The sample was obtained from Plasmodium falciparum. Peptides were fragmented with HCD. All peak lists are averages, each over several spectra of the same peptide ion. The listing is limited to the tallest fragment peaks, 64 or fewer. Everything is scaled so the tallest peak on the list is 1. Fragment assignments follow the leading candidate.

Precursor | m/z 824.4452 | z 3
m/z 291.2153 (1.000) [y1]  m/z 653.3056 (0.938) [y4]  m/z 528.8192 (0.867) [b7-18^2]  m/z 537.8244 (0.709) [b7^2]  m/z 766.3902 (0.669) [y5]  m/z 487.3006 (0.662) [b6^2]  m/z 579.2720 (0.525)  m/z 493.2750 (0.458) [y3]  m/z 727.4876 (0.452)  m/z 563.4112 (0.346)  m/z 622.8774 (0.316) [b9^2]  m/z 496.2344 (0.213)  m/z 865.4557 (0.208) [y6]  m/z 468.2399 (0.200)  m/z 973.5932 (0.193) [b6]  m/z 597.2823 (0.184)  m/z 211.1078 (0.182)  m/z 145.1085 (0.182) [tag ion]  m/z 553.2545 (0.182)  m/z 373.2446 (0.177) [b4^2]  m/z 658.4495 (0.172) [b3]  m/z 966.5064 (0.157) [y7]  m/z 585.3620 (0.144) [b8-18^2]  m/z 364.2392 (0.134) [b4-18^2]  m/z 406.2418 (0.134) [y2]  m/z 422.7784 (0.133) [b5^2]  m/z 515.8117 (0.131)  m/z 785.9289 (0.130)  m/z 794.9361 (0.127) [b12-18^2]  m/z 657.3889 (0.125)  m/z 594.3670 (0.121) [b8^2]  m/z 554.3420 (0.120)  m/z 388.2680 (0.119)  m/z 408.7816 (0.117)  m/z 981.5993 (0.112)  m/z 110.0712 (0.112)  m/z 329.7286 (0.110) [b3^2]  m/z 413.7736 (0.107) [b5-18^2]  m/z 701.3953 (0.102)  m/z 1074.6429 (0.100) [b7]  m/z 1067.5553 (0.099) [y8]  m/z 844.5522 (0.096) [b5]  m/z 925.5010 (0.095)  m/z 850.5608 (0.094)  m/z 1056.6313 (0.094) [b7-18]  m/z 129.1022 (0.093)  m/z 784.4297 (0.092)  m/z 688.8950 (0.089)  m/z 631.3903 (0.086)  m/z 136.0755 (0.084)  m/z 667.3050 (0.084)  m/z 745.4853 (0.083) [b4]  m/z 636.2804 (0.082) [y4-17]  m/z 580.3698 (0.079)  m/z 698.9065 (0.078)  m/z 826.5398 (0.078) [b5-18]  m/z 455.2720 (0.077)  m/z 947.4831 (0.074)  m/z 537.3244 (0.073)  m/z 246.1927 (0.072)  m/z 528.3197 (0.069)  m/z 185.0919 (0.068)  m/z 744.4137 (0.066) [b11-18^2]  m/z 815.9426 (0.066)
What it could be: {"[iTRAQ4plex]-K[iTRAQ4plex]LQSVETLGC[Carbamidomethyl]TTVIC[Carbamidomethyl]SDK[iTRAQ4plex]": "very high, 99%"}
PTMs: an iTRAQ 4-plex tag on the N-terminus, an iTRAQ 4-plex tag on K1, carbamidomethylation on C10, carbamidomethylation on C15 and an iTRAQ 4-plex tag on K18
Chemical formula: C96[13C]9H183N26[15N]3O34S2